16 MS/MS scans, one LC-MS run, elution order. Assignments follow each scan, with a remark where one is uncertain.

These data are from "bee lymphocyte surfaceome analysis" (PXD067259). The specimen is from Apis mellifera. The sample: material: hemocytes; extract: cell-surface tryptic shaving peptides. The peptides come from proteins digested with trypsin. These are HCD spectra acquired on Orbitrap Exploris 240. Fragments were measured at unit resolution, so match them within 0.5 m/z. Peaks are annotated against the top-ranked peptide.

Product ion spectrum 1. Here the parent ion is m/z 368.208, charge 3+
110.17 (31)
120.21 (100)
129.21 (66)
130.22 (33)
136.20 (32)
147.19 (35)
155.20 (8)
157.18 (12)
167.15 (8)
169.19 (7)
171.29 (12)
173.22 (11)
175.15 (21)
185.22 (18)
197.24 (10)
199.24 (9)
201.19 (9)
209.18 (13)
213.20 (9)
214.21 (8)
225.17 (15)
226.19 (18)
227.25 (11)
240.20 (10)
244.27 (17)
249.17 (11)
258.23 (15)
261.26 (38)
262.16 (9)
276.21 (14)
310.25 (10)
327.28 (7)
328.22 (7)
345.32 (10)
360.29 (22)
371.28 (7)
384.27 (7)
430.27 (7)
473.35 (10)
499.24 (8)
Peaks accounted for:
129.21  y1-H2O
147.19  y1
240.20  b2-H2O
258.23  b2
261.26  y2
360.29  y3
430.27  b4
473.35  y4
499.24  b5-H2O
Candidate: KEGDSLIVNK
Est. probability: 0.99
Modifications: none
Chemical formula: C47H83N13O17
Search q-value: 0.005

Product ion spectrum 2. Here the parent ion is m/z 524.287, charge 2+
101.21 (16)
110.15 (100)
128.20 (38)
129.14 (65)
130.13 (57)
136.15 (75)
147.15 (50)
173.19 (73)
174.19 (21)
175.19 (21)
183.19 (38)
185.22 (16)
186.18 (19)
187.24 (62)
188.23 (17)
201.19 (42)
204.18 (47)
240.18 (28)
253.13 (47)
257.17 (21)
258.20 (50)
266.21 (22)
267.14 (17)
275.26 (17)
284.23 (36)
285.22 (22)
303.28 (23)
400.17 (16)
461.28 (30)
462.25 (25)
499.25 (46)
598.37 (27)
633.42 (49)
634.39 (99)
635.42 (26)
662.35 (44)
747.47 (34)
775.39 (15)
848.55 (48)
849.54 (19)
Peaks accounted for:
129.14  y1-H2O
147.15  y1
173.19  a2
183.19  b2-H2O
186.18  y2-H2O
201.19  b2
204.18  y2
284.23  b3-H2O
303.28  y3
461.28  y5
633.42  y7
Candidate: VTTIGDGTVGK
Est. probability: 0.99
Modifications: none
Chemical formula: C44H78N12O17
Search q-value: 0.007

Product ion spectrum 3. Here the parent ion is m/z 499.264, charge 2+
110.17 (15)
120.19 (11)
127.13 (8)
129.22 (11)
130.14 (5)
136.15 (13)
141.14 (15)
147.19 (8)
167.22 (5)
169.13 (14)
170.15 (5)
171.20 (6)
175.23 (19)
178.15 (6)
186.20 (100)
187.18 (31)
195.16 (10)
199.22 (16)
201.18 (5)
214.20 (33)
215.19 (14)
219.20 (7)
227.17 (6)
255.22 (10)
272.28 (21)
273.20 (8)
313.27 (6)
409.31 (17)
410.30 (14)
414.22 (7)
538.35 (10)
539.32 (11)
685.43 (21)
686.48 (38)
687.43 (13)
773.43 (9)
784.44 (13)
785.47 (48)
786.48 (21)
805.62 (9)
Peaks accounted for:
110.17  imm(H)
120.19  imm(F)
175.23  y1
186.20  a2
214.20  b2
255.22  y2-NH3
272.28  y2
313.27  b3
409.31  y3
538.35  y4
685.43  y5
784.44  y6
Candidate: NVVFEHPR
Est. probability: 0.99
Modifications: none
Chemical formula: C45H68N14O12
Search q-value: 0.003

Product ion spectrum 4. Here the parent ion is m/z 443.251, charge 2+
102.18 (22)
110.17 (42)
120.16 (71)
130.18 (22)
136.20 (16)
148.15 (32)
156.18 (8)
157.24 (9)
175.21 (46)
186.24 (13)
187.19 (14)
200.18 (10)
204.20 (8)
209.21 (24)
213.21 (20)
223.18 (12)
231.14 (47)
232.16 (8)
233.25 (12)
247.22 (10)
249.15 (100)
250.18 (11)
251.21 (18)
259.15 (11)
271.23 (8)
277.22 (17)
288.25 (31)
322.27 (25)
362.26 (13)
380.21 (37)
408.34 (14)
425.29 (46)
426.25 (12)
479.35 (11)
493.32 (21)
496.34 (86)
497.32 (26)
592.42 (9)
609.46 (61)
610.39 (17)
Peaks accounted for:
102.18  a1
110.17  imm(H)
120.16  imm(F)
157.24  y1-H2O
175.21  y1
249.15  a2
259.15  b2-H2O
271.23  y2-NH3
277.22  b2
288.25  y2
362.26  a3
408.34  y3-NH3
425.29  y3
426.25  y3 iso1
479.35  y4-NH3
496.34  y4
497.32  y4 iso1
592.42  y5-NH3
609.46  y5
610.39  y5 iso1
Candidate: EFLAHIR
Est. probability: 0.99
Modifications: none
Chemical formula: C41H64N12O10
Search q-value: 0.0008

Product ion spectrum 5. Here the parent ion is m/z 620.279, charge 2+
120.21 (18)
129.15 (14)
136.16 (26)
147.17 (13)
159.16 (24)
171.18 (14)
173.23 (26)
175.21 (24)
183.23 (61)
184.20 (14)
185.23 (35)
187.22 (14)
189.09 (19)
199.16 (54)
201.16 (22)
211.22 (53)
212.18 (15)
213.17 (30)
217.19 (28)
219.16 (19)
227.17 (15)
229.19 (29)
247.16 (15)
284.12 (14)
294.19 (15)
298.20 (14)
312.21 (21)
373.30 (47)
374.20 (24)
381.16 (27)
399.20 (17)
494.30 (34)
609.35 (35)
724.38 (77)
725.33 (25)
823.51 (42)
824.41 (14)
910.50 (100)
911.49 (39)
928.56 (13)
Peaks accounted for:
175.21  y1
189.09  a2
199.16  b2-H2O
217.19  b2
312.21  b3-H2O
399.20  b4-H2O
494.30  y4
609.35  y5
724.38  y6
725.33  y6 iso1
823.51  y7
824.41  y7 iso1
910.50  y8
911.49  y8 iso1
Candidate: ESISVDDMTSR
Est. probability: 0.99
Modifications: none
Chemical formula: C48H82N14O22S
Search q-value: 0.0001

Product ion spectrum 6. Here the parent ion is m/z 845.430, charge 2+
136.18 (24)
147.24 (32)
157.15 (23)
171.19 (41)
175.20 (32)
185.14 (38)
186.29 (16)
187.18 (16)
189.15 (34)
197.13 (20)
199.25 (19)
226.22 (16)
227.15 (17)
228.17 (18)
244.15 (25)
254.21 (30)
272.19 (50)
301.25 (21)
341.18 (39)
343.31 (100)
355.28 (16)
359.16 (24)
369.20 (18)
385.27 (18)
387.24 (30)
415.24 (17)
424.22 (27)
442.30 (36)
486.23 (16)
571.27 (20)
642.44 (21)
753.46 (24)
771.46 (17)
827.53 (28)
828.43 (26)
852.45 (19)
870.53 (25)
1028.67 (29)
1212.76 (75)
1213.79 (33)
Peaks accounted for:
147.24  y1
171.19  b2-H2O
189.15  b2
228.17  y2-H2O
272.19  b3-H2O
343.31  y3
359.16  b4-H2O
442.30  y4
642.44  y6
827.53  y8-NH3
1028.67  y10
1212.76  y12
1213.79  y12 iso1
Candidate: TSTSTPSPSSDVTVPVK
Est. probability: 0.90
Modifications: none
Chemical formula: C71H120N18O29
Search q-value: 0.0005

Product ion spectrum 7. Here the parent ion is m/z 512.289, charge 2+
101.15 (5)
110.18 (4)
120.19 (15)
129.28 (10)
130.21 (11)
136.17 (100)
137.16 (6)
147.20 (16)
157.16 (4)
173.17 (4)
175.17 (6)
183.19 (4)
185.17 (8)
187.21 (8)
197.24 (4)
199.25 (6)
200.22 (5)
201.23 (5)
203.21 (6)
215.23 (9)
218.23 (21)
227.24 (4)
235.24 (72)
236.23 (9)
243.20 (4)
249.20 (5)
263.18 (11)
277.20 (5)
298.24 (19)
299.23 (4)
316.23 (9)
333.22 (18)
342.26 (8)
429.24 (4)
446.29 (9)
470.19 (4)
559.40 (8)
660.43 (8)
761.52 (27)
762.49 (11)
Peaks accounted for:
130.21  y1-NH3
147.20  y1
201.23  y2-NH3
218.23  y2
235.24  a2
263.18  b2
316.23  y3-NH3
333.22  y3
429.24  y4-NH3
446.29  y4
559.40  y5
660.43  y6
761.52  y7
762.49  y7 iso1
Candidate: YVTTLIDAK
Est. probability: 0.99
Modifications: none
Chemical formula: C47H78N10O15
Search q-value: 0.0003

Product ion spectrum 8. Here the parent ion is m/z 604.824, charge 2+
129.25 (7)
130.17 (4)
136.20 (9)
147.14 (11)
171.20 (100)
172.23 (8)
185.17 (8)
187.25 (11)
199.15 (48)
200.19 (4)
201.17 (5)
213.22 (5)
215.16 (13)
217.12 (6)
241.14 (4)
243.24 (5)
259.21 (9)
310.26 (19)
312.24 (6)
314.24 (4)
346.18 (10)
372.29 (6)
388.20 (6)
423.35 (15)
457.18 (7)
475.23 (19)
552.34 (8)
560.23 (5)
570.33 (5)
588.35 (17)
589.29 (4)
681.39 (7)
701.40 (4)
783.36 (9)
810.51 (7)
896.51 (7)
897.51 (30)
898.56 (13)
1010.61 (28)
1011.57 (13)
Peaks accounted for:
129.25  y1-H2O
136.20  imm(Y)
147.14  y1
171.20  a2
199.15  b2
310.26  y2
312.24  b3
423.35  y3
552.34  y4
681.39  y5
810.51  y6
897.51  y7
898.56  y7 iso1
1010.61  y8
1011.57  y8 iso1
Candidate: VVISEEELYK
Est. probability: 0.99
Modifications: none
Chemical formula: C55H89N11O19
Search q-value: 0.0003

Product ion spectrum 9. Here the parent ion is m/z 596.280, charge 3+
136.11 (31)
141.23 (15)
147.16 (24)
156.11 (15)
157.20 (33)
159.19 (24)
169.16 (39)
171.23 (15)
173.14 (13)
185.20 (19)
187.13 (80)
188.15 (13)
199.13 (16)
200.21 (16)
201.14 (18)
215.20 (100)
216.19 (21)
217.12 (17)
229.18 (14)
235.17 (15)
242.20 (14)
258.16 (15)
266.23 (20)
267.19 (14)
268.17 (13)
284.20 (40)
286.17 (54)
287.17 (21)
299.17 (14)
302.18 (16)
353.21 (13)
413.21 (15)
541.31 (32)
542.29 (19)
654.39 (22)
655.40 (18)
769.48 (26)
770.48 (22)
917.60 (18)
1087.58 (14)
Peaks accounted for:
147.16  y1
187.13  a2
200.21  b4^2+
215.20  b2
258.16  a3
266.23  y2-H2O
284.20  y2
286.17  b3
413.21  y3
541.31  y5
654.39  y6
769.48  y7
1087.58  y10
Candidate: VDALGEDGNFDLGAEHK
Est. probability: 0.99
Modifications: none
Chemical formula: C76H115N21O29
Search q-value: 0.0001

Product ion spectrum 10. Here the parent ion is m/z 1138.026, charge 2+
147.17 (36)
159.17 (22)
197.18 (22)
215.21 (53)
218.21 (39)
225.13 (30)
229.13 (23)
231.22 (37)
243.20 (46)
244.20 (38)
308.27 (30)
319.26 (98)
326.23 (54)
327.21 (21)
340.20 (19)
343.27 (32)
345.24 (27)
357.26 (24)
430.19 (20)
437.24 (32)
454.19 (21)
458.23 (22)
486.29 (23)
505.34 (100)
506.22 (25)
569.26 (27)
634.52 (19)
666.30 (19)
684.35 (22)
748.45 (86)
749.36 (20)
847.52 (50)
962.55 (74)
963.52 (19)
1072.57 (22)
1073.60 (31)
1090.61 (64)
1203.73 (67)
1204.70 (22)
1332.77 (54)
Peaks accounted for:
147.17  y1
159.17  imm(W)
215.21  a2
218.21  y2
225.13  b2-H2O
243.20  b2
319.26  y3
326.23  b3-H2O
505.34  y4
506.22  y4 iso1
569.26  b5-H2O
634.52  y5
684.35  b6-NH3
748.45  y6
749.36  y6 iso1
847.52  y7
962.55  y8
963.52  y8 iso1
1072.57  b9
1073.60  y18^2+
1090.61  y9
1203.73  y10
1204.70  y10 iso1
1332.77  y11
Candidate: ELTENNNQELQDVNEWTAK
Est. probability: 0.99
Modifications: none
Chemical formula: C95H147N27O38
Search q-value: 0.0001

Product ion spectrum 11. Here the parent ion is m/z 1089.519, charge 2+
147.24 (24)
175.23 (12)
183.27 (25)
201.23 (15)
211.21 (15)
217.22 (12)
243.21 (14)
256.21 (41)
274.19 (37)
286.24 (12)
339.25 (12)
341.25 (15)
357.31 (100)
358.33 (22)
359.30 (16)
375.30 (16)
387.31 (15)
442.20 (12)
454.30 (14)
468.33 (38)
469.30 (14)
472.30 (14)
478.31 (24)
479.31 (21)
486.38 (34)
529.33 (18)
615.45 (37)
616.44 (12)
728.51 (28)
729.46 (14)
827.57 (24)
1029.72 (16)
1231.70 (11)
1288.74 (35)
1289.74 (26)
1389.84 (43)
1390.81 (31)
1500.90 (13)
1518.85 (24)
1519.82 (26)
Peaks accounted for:
147.24  y1
175.23  b2
243.21  y2-NH3
256.21  b3-H2O
274.19  b3
339.25  y3-H2O
357.31  y3
358.33  y3 iso1
375.30  b4
472.30  b5-H2O
486.38  y4
529.33  b6-H2O
615.45  y5
728.51  y6
729.46  y6 iso1
827.57  y7
1029.72  y9
1231.70  y11
1288.74  y12
1289.74  y12 iso1
1389.84  y13
1390.81  y13 iso1
1500.90  y14-H2O
1518.85  y14
1519.82  y14 iso1
Candidate: SSVTDGLETGSDSDVIEEPIK
Est. probability: 0.99
Modifications: none
Chemical formula: C90H148N22O40
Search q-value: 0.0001

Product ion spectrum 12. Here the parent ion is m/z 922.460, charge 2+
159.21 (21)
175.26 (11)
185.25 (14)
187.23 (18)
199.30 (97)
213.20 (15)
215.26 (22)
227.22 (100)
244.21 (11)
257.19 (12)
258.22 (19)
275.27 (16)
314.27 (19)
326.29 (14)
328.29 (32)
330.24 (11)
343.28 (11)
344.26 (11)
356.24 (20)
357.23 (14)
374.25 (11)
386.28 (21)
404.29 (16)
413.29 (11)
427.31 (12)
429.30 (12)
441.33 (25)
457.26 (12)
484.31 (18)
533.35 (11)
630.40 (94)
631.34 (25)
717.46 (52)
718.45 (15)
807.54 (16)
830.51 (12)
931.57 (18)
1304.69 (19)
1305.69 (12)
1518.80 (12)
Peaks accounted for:
199.30  a2
227.22  b2
257.19  y2-H2O
258.22  y2-NH3
275.27  y2
326.29  b3
386.28  y3-H2O
404.29  y3
413.29  a4
441.33  b4
533.35  y4
630.40  y5
631.34  y5 iso1
717.46  y6
718.45  y6 iso1
830.51  y7
931.57  y8
1304.69  y11
1305.69  y11 iso1
1518.80  y13
Candidate: LLVDVDEETLSPEEQK
Est. probability: 0.99
Modifications: none
Chemical formula: C79H130N18O32
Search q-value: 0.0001

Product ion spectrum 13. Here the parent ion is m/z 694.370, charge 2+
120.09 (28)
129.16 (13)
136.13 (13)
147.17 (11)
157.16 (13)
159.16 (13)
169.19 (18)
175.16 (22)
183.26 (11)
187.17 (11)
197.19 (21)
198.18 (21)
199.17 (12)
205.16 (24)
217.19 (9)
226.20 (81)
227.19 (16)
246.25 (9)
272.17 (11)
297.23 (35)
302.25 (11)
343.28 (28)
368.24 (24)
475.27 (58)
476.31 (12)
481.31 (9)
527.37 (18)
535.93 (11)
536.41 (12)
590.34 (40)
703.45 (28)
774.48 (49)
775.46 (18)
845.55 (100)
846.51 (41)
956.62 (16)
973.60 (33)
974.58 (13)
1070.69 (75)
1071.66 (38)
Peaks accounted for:
157.16  y1-H2O
175.16  y1
187.17  b2-H2O
205.16  b2
272.17  y2-NH3
475.27  y4
476.31  y4 iso1
535.93  y10^2+
590.34  y5
703.45  y6
774.48  y7
775.46  y7 iso1
845.55  y8
846.51  y8 iso1
956.62  y9-NH3
973.60  y9
974.58  y9 iso1
1070.69  y10
1071.66  y10 iso1
Candidate: FGIPQAAIDSVNR
Est. probability: 0.99
Modifications: none
Chemical formula: C61H98N18O19
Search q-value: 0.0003

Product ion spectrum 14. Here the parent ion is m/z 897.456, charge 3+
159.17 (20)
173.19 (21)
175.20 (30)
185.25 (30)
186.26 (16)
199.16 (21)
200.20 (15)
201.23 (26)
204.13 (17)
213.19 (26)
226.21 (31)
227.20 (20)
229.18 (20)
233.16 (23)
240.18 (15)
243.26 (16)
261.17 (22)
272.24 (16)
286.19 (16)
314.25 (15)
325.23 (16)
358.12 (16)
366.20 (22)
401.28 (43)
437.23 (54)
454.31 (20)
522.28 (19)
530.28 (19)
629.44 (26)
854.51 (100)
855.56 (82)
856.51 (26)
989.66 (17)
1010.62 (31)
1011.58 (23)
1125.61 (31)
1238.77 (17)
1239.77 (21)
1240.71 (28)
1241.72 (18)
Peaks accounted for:
175.20  y1
201.23  y3^2+
240.18  b2
286.19  y2-H2O
401.28  y3
530.28  y4
629.44  y5
854.51  y7
1010.62  y9
1011.58  y9 iso1
1125.61  y10
1238.77  y11
1240.71  b12
1241.72  b12 iso1
Candidate: (-17.03)-QKPSETDGVESVIVIDGVPQVEPER
Est. probability: 0.90
Modifications: cyclisation to pyroglutamate on the N-terminus
Chemical formula: C116H188N30O43
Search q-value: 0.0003

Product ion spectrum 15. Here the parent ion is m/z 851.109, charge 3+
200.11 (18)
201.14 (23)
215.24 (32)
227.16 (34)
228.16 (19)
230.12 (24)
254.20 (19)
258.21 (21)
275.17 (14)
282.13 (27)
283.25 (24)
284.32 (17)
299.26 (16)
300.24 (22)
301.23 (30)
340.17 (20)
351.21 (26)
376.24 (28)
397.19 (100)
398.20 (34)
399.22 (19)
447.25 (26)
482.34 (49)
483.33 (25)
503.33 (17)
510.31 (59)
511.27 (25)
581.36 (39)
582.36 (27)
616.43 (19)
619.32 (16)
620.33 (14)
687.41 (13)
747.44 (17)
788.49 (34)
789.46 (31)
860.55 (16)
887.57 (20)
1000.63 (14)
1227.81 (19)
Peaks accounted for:
254.20  a3
258.21  y2-NH3
275.17  y2
282.13  b3
376.24  y3
397.19  b4
398.20  b4 iso1
447.25  y4
510.31  b5
511.27  b5 iso1
581.36  b6
619.32  y6
747.44  y7
860.55  y8
Candidate: (-17.03)-QAVDIAVQATQNLNNQLQTAATQK
Est. probability: 0.90
Modifications: cyclisation to pyroglutamate on the N-terminus
Chemical formula: C107H179N33O39
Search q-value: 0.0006

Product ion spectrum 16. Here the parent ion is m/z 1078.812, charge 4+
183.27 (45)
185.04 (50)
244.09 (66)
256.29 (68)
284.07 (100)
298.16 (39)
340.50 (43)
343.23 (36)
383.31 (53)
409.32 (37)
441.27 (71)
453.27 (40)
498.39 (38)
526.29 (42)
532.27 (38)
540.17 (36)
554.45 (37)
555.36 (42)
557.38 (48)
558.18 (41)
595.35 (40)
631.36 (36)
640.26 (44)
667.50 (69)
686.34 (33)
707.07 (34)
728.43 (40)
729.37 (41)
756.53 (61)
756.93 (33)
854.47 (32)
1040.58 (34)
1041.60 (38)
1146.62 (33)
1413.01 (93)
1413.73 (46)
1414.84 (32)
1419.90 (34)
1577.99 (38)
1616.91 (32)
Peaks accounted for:
343.23  y6^2+
441.27  b4
554.45  b5
557.38  y5
667.50  b6
707.07  y13^2+
756.53  y7
1040.58  b10
1413.01  y13
Candidate: TPIEIINSGDVQDVPWVTGVTSEEGLYPVAEFIAKPEALK
Est. probability: 0.60